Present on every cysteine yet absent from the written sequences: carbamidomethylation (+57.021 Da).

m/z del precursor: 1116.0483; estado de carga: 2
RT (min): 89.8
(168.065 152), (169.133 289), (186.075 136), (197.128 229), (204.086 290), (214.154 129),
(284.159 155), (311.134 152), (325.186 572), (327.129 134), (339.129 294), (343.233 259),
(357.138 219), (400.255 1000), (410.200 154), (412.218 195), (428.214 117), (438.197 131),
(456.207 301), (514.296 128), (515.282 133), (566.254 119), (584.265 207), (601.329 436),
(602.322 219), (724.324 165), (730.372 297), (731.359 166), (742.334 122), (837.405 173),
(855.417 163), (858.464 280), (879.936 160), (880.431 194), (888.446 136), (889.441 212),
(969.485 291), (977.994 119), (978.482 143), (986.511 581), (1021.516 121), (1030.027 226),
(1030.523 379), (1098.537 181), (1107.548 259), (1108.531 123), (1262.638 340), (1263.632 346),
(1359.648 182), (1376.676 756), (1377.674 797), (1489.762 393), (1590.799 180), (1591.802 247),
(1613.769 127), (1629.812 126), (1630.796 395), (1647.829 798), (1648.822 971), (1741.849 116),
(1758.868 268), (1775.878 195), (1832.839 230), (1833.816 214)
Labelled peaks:
  343.233 y3 +PVK
  400.255 y4 +G
  514.296 y5 +N
  601.329 y6 +S
  730.372 y7 +E
  858.464 y8 +K
  1262.638 y11 +FEQ
  1376.676 y12 +N
  1489.762 y13 +I
  1590.799 y14 +T
  1647.829 y15 +G
  1775.878 y16 +Q
  888.446 y16++
  1030.027 y19++ +SPV
  357.138 b4
  456.207 b5 +V
  584.265 b6 +Q
  742.334 b8 +GT
  855.417 b9 +I
  1359.648 y12-NH3
  1629.812 y15-H2O
  1758.868 y16-NH3
  879.936 y16-NH3++
  977.994 y18-NH3++
  1021.516 y19-NH3++
  339.129 b4-H2O
  438.197 b5-H2O
  566.254 b6-H2O
  724.324 b8-H2O
  837.405 b9-H2O
  428.214 a5
  169.133 int PV-CO
  197.128 int PV
  284.159 int SPV
  325.186 int PVQ
  412.218 int SPVQ
  880.431 y16-NH3++ M+1
  1030.523 y19++ M+1
  1263.632 y11 M+1
  1377.674 y12 M+1
  1591.802 y14 M+1
  1648.822 y15 M+1
ID: GDSPVQGTINFEQKESNGPVK 98%
Modifications: none; Chemical formula: C95H151N27O35; Precursor error: -2.0 ppm; Explained intensity: 74%; Cleavages seen: 14 of 20; Species: Macaca mulatta; Stretches of unproven order: G1-D2, S3-P4, F11-Q13, P19-K21

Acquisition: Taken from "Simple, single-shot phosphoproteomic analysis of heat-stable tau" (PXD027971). The study's record names Macaca mulatta and Rattus norvegicus. Heat-stable (boiled, high salt, beta-mercaptoethanol) brain lysate; DTT or TCEP reduction, iodoacetamide alkylation, trypsin digestion, C18 desalting; total or TiO2-enriched phosphopeptides; nanoAcquity C18 140 min gradient, Q Exactive Plus, top-20 DDA HCD. Protein cleavage by trypsin.